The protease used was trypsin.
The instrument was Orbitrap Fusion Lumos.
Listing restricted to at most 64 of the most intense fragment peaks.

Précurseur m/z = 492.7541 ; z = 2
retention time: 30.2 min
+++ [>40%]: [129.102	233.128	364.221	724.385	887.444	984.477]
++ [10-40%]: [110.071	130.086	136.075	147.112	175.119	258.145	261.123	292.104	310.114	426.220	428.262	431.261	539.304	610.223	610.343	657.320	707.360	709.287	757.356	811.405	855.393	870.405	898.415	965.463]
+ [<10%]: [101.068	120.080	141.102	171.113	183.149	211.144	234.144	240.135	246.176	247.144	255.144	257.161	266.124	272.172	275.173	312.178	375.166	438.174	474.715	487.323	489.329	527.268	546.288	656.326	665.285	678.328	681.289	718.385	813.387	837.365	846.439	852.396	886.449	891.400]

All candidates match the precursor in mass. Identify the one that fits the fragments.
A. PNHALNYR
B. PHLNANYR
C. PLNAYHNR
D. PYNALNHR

Pick D, PYNALNHR.

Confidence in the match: very high, 99%
Ions assigned:
175.119	y1 +R
312.178	y2 +H
426.220	y3 +N
539.304	y4 +L
610.343	y5 +A
724.385	y6 +N
887.444	y7 +Y
261.123	b2 +PY
375.166	b3 +N
707.360	y6-NH3
233.128	a2
110.071	imm H
136.075	imm Y